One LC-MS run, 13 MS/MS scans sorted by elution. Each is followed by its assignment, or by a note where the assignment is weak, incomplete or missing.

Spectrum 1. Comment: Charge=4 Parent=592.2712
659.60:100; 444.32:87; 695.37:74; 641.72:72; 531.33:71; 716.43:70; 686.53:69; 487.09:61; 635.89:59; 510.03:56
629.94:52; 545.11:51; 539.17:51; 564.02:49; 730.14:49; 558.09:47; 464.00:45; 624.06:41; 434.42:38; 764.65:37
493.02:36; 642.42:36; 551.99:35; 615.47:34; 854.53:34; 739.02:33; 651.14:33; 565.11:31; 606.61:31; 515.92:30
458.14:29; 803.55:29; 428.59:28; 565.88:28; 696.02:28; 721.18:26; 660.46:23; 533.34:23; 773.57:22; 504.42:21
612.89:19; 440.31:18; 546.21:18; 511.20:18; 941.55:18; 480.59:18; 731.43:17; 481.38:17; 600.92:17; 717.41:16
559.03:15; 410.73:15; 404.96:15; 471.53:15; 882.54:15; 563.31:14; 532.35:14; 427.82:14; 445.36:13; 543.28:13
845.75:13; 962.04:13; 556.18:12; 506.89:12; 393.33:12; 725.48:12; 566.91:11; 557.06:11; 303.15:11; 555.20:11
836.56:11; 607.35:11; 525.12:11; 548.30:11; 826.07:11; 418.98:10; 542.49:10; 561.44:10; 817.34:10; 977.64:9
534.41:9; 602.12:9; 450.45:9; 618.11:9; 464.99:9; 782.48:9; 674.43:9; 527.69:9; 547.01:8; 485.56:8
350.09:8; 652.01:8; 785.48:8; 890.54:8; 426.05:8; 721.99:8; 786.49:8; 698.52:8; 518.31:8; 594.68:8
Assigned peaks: 444.32 y4, 445.36 y4 iso1, 531.33 y5, 532.35 y5 iso1, 695.37 b14++, 698.52 y7-H2O, 716.43 y7, 717.41 y7 iso1, 739.02 b15++, 782.48 b16++, 803.55 y8, 826.07 b17++, 854.53 b18++, 890.54 y9, 962.04 b20++
Best candidate: QHEGHGVAESNTAASSSGQSPATR
Match confidence: high, 90%
Close rivals: none

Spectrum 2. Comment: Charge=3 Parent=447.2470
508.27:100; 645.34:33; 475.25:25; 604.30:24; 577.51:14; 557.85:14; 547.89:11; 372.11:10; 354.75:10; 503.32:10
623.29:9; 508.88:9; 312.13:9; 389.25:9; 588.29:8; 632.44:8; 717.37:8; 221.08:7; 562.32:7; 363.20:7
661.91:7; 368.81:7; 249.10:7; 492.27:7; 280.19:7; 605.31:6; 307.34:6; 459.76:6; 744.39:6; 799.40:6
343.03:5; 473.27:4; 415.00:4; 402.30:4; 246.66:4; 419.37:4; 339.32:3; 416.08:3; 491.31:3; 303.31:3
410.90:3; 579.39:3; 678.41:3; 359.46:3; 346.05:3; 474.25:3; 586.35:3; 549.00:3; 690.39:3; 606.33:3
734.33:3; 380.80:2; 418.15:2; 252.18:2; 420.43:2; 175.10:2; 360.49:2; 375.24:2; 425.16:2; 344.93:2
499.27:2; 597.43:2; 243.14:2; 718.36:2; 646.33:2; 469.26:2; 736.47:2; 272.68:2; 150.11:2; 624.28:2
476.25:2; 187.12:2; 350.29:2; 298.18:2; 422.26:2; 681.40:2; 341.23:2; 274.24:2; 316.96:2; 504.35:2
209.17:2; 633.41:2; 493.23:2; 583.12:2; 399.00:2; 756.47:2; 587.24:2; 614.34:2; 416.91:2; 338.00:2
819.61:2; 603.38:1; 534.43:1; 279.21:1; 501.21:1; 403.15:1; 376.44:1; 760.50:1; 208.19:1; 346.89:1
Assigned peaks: 303.31 y2, 354.75 b7++, 402.30 y3, 403.15 y3 iso1, 503.32 y4, 504.35 y4 iso1, 508.27 y9++, 557.85 y10++, 588.29 b11-H2O++, 632.44 y5, 633.41 y5 iso1
Best candidate: QPVPSAQETVRK
Match confidence: very high, 99%
Close rivals: none

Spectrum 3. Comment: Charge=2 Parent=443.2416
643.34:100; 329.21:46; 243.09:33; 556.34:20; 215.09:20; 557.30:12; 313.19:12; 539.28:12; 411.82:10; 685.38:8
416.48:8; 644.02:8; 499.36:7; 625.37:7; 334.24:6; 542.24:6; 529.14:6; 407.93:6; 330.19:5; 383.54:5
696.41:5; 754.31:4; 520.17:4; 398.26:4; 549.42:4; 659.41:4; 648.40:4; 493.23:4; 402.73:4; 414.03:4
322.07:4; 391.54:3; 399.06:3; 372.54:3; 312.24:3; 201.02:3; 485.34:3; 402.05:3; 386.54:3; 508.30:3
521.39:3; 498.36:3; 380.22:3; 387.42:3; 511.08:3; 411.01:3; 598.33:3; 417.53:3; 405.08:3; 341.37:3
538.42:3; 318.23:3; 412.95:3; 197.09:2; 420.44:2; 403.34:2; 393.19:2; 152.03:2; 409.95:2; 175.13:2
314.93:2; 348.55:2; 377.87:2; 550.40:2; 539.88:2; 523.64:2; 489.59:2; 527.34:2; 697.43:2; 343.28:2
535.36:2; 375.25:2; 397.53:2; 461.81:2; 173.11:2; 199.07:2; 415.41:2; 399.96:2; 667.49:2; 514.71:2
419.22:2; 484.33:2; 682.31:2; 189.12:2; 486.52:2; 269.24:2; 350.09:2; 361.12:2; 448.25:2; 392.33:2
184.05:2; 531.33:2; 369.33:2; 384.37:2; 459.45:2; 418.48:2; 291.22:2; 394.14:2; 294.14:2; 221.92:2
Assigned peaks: 175.13 y1, 215.09 a2 or y2-NH3, 243.09 b2, 313.19 b3-NH3 or y7-H2O++, 329.21 y3, 499.36 y5, 539.28 b6-H2O or y6-NH3, 556.34 y6, 625.37 y7-H2O, 643.34 y7
Best candidate: LESGGIPGR
Match confidence: very high, 99%
Close rivals: none

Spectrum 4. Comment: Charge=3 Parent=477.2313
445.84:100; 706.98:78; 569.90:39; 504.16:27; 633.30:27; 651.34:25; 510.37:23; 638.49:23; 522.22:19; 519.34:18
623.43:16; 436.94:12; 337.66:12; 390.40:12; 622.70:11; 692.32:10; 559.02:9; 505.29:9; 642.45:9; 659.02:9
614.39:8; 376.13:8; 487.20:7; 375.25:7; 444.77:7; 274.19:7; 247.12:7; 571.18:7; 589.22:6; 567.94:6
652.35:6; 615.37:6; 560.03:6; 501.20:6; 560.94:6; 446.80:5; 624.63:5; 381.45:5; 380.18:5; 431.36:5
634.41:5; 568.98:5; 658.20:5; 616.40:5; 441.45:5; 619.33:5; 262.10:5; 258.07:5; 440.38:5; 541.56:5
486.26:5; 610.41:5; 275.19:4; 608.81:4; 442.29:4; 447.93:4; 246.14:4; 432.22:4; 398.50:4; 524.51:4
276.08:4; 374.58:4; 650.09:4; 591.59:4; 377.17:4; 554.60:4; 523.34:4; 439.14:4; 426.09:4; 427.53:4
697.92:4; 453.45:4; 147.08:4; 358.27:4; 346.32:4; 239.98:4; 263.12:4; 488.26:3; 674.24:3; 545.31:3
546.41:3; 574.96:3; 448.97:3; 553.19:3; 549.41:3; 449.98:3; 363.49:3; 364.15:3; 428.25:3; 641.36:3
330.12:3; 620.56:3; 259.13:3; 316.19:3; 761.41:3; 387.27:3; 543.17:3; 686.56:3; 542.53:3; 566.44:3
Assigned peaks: 147.08 y1, 390.40 y6++ or b6++, 445.84 b7-H2O++ or y7-H2O++, 510.37 y8-H2O++, 519.34 y8++ or b8-H2O++, 522.22 b4 or y4, 569.90 y9++, 642.45 b10++ or y10-H2O++
Best candidate: QYTEEKEFVEK
Match confidence: very high, 99%
Close rivals: none

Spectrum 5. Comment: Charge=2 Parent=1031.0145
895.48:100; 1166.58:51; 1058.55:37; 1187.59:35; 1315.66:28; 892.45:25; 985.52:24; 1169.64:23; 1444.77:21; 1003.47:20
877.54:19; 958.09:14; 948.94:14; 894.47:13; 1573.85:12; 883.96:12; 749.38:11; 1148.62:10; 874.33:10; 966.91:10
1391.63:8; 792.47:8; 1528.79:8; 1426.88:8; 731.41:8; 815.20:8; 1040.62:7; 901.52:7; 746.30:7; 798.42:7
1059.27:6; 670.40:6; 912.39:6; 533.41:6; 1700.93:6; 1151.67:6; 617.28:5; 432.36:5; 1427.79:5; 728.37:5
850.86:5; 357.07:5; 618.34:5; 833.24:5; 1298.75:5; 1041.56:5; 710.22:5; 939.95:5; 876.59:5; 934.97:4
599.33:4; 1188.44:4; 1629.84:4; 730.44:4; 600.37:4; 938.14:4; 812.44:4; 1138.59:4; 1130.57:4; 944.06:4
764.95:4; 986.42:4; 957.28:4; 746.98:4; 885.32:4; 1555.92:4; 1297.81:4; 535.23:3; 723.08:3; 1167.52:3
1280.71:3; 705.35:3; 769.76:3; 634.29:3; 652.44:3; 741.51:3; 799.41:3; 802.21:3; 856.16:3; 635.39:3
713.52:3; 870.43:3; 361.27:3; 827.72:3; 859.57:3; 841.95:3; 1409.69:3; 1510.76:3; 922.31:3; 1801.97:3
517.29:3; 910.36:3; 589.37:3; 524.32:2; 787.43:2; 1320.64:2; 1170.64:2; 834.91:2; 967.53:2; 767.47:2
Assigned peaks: 357.07 b3-H2O, 361.27 y3, 432.36 y4, 533.41 y5, 589.37 a5, 599.33 b5-H2O, 617.28 b5, 670.40 y6, 728.37 b6-H2O, 741.51 y7, 746.30 b6, 787.43 y14++, 798.42 y8, 799.41 y8 iso1, 874.33 b7, 877.54 y9-H2O, 892.45 b16-H2O++, 894.47 y16++, 895.48 y9, 948.94 b17-H2O++, 958.09 b17++, 985.52 b8-H2O, 1003.47 b8, 1040.62 y10-H2O, 1058.55 y10, 1148.62 b9-H2O, 1166.58 b9, 1167.52 b9 iso1, 1169.64 y11-H2O, 1187.59 y11, 1188.44 y11 iso1, 1298.75 y12-NH3, 1315.66 y12, 1320.64 b11, 1391.63 b12, 1444.77 y13, 1510.76 b13-H2O, 1528.79 b13, 1573.85 y14, 1629.84 b14, 1700.93 b15, 1801.97 b16
Best candidate: WSTLEEKEYPGAHTATIK
Match confidence: very high, 99%
Close rivals: none

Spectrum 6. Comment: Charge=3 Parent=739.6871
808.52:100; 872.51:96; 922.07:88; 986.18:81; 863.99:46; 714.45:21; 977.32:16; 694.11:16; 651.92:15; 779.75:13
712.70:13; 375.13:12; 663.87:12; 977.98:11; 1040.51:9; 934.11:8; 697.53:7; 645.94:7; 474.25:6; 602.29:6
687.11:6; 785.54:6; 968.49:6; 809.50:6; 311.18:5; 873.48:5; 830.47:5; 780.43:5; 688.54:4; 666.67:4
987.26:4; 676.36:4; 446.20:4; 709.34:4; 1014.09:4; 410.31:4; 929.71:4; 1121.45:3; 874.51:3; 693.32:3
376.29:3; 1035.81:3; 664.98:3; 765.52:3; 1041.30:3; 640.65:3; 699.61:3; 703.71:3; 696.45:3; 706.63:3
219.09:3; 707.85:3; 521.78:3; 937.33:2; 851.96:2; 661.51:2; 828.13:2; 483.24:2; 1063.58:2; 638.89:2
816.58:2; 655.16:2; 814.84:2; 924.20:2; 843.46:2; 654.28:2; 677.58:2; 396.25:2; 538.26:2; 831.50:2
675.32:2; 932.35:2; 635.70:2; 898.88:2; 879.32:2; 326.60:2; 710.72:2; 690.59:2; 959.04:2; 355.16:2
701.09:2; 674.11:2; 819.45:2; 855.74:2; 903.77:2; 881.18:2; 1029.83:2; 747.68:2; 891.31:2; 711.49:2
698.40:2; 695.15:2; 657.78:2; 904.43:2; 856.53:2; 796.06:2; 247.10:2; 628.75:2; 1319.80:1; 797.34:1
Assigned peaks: 219.09 a2, 375.13 b3, 376.29 b3 iso1, 474.25 b4, 602.29 b5, 663.87 y11++, 714.45 y12++, 779.75 y13++, 808.52 y14++, 872.51 y15++, 922.07 y16++, 977.32 y17-H2O++ or y17-NH3++, 986.18 y17++
Best candidate: M[+15.9949]VQVQGMTGNIQFDTYGRR
Match confidence: very high, 99%
Close rivals: none

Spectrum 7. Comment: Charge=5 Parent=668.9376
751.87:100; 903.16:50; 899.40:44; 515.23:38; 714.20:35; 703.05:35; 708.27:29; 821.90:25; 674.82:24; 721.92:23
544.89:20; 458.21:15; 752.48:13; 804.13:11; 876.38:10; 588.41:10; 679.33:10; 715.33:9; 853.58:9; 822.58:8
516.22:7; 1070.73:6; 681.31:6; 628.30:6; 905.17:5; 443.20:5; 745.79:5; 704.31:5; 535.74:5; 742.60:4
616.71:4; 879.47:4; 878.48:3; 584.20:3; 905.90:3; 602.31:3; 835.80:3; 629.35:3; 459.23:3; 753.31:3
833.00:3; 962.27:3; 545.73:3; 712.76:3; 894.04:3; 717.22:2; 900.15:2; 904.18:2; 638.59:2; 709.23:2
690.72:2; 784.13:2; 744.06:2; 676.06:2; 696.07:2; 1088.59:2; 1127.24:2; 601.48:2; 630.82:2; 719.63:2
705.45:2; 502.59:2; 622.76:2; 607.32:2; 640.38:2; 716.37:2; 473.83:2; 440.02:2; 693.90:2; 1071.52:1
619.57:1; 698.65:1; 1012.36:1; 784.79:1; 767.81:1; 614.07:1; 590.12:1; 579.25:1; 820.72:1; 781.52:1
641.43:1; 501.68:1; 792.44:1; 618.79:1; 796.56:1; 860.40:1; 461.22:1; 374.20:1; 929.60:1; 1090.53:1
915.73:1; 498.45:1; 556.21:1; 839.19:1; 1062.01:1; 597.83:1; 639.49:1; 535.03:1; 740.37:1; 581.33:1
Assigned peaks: 458.21 y4, 459.23 y4 iso1, 515.23 y5, 516.22 y5 iso1, 544.89 y10++, 714.20 b22+++, 751.87 b23+++ or y14++, 821.90 b25+++, 833.00 b17++, 876.38 b18++ or b26+++, 878.48 y8
Best candidate: KASNPAGSGPNHHAPQLSSDSVLPLYSLGPGER
Match confidence: very high, 98%
Close rivals: none

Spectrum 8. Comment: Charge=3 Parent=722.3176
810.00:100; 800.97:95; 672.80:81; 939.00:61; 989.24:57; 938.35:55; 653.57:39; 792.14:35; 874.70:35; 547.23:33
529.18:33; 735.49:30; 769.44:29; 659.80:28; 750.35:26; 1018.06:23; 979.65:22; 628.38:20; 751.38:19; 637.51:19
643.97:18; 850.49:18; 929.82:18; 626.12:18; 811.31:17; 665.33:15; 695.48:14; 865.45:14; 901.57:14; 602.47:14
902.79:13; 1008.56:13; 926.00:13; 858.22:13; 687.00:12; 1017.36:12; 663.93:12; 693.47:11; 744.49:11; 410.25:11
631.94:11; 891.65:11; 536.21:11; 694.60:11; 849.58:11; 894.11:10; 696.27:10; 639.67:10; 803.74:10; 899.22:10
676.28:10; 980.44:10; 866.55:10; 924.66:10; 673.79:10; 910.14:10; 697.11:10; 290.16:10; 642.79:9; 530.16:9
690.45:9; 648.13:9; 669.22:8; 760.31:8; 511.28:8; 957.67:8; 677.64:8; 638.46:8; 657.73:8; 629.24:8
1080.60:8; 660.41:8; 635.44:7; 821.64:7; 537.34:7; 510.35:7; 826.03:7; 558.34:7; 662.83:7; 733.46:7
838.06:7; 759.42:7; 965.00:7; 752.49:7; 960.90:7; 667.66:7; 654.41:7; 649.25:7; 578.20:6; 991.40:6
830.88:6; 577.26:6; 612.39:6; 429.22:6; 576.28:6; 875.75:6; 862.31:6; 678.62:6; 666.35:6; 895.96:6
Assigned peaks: 290.16 y3, 529.18 b5-H2O, 530.16 b5-H2O iso1, 547.23 b5, 628.38 y7, 629.24 y7 iso1, 631.94 b11++, 759.42 y8, 769.44 b14++, 810.00 y16++, 874.70 b16++, 910.14 y18++, 938.35 b18++, 989.24 b19++, 1017.36 b20++
Best candidate: SMQSIPC[+57.0215]M[+15.9949]SHSSGMPLGATGL
Match confidence: low, 50%
Close rivals: SMQSIPC[+57.0215]MSHSSGM[+15.9949]PLGATGL, low, 50%
Positional isomers that this scan does not fully resolve.

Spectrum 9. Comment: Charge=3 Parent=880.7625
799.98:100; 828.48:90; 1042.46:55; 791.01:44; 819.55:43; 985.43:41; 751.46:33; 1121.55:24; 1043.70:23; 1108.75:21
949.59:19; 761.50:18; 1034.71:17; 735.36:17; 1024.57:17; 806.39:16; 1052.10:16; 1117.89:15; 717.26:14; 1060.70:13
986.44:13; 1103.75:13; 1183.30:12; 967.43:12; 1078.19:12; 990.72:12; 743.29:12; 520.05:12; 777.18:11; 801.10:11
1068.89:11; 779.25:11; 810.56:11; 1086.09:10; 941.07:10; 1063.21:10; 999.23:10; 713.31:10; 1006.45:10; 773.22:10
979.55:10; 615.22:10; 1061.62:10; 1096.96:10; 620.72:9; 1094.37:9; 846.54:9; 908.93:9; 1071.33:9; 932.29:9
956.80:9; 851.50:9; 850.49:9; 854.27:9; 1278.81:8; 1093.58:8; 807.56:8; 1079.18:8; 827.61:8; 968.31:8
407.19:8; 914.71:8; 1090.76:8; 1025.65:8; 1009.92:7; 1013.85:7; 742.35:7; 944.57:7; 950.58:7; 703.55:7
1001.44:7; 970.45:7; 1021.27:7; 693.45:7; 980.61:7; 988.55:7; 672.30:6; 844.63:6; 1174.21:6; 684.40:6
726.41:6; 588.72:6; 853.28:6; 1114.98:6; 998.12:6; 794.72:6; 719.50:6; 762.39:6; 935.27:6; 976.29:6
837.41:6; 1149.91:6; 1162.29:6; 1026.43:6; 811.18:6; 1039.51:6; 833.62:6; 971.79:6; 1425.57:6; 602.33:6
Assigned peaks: 407.19 y3, 615.22 b6, 735.36 y6, 742.35 y14-H2O++, 743.29 b7, 751.46 y14++, 791.01 y15-H2O++, 799.98 y15++, 806.39 y7, 807.56 y7 iso1, 819.55 y16-H2O++, 828.48 y16++, 908.93 b18-H2O++, 949.59 y18++, 967.43 b9-H2O, 968.31 b9-H2O iso1, 985.43 b9, 986.44 b9 iso1, 988.55 y9-H2O, 1001.44 b20-H2O++, 1006.45 y9, 1024.57 b10-H2O, 1025.65 b10-H2O iso1, 1042.46 b10, 1052.10 b21-H2O++, 1078.19 y20++, 1108.75 b22-H2O++, 1121.55 y10 or b11-H2O, 1183.30 b23++
Best candidate: LTGDVEQELGPPPSVDEAANTLMTR
Match confidence: very high, 99%
Close rivals: none

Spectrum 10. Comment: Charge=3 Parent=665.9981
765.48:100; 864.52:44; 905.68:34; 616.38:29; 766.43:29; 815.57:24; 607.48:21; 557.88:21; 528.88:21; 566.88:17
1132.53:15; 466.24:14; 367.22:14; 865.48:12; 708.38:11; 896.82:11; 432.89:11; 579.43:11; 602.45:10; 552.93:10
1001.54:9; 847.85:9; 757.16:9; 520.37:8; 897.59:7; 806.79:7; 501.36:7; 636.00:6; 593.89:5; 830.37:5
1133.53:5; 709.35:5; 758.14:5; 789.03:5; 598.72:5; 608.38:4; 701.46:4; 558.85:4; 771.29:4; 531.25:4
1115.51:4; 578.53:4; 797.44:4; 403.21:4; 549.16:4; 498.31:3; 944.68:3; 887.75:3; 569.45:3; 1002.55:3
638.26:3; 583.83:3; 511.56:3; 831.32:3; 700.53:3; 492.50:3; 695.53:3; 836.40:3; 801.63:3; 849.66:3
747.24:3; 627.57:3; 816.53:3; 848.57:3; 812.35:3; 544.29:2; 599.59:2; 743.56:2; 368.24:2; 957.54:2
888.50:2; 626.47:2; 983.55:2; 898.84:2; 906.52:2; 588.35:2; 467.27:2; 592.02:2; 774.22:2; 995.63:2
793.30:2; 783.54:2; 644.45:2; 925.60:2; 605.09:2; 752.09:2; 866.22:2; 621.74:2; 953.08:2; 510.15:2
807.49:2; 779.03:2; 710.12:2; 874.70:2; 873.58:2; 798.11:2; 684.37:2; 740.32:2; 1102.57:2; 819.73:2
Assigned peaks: 367.22 y3, 368.24 y3 iso1, 403.21 b4, 432.89 y8++, 466.24 y4, 467.27 y4 iso1, 498.31 y9++, 531.25 b5, 557.88 b10-H2O++, 566.88 b10++, 579.43 y5, 583.83 y11++, 607.48 b11-H2O++, 616.38 b11++ or a6, 708.38 y6, 765.48 y7, 766.43 y7 iso1, 797.44 y14++, 815.57 b15++, 830.37 b7, 831.32 b7 iso1, 847.85 y15++, 864.52 y8, 865.48 y8 iso1, 896.82 b16++ or y16-H2O++, 905.68 y16++, 995.63 y9, 1001.54 b9, 1002.55 b9 iso1, 1132.53 b10, 1133.53 b10 iso1
Best candidate: DADTKIWNGMVGELVYGK
Match confidence: very high, 99%
Close rivals: none

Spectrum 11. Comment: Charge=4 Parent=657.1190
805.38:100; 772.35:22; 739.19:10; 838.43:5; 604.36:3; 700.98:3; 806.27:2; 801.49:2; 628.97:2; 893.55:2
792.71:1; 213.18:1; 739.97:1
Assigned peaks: 213.18 b2, 604.36 y16+++, 700.98 y18+++, 739.19 y19+++, 772.35 y20+++, 805.38 y21+++, 838.43 y22+++
Best candidate: LVVVDC[+57.0215]ESERLNAILGQIVKLEK
Match confidence: high, 90%
Close rivals: none

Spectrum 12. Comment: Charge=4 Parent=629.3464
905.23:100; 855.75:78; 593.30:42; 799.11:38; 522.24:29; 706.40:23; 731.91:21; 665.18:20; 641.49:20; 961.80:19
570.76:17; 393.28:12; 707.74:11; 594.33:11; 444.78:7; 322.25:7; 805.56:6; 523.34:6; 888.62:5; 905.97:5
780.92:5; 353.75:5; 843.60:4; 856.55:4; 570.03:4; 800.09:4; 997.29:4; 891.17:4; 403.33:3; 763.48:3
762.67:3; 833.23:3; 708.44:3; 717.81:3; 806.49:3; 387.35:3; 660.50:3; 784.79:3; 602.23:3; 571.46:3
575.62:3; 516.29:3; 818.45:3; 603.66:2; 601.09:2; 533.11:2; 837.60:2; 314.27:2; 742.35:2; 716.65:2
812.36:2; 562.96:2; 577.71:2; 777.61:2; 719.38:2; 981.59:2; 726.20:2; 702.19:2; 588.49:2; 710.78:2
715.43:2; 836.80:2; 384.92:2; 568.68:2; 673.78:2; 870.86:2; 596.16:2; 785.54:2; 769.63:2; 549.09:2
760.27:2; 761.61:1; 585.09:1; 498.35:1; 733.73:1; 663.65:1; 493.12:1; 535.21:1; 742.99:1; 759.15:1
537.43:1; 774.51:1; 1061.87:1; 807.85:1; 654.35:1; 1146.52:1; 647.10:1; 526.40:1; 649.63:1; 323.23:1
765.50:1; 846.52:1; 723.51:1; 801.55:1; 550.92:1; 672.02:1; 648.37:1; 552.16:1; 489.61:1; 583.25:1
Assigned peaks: 322.25 y2, 353.75 y6++, 393.28 y3, 522.24 y4, 523.34 y4 iso1, 593.30 y5, 594.33 y5 iso1, 641.49 b18+++, 665.18 b19+++, 706.40 y6, 731.91 b21+++, 799.11 b15++, 805.56 y7, 806.49 y7 iso1, 855.75 b16++, 905.23 b17++, 961.80 b18++
Best candidate: NAPLKYTSALTHDAILVIAEAFR
Match confidence: very high, 99%
Close rivals: none

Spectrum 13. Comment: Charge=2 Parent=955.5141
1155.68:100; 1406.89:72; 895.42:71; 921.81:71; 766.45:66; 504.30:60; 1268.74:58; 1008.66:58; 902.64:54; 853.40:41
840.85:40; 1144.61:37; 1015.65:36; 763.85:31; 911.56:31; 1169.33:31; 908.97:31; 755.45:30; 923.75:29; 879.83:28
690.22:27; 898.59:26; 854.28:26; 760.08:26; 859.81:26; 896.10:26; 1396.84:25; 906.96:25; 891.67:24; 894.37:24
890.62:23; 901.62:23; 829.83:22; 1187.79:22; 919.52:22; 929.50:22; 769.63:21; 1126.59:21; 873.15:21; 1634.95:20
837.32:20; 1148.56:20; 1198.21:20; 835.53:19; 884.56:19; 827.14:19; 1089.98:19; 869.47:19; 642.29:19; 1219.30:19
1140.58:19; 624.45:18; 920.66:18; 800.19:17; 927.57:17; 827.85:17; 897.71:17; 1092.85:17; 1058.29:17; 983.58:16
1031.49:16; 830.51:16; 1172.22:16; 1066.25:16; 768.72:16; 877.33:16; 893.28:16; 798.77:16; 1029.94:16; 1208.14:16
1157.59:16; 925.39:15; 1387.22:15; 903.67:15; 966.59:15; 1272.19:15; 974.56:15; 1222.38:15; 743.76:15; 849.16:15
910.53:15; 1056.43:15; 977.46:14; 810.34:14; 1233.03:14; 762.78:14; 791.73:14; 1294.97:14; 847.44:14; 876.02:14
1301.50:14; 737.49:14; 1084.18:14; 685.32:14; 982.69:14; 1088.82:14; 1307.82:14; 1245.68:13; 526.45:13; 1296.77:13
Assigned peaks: 504.30 y4, 624.45 b7-H2O, 642.29 b7, 737.49 b8-H2O, 755.45 b8, 766.45 y6, 884.56 b9-H2O, 895.42 y7, 902.64 b9, 903.67 b9 iso1, 1008.66 y8, 1015.65 b10, 1144.61 b11, 1155.68 y9, 1268.74 y10, 1307.82 b12, 1396.84 y12, 1406.89 b13, 1634.95 b15
Best candidate: DTLALGALFLEYVDLTR
Match confidence: very high, 99%
Close rivals: none

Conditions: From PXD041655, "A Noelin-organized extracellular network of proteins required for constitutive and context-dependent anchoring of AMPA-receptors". Species in the dataset: Mus musculus and Rattus norvegicus. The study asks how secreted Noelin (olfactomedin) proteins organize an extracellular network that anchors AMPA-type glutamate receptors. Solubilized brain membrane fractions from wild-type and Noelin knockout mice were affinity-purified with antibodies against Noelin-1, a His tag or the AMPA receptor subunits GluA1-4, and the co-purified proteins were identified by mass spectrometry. Brain membranes solubilized in ComplexioLyte buffers, immunoprecipitated, run briefly on SDS-PAGE, silver-stained lanes cut into 2-3 sections, in-gel trypsin digestion; nanoLC C18 acetic acid/acetonitrile gradient, Orbitrap Elite positive mode, top-10 CID. Experimental condition: method: Orbitrap Elite, nanoLC-MS/MS, CID top-10, positive; genotype: wild type; treatment: affinity purification with anti-GluA1-4 antibody mix. Enzyme: trypsin. Fragmentation type: CID. Expect fragment mass errors of up to 0.5 m/z.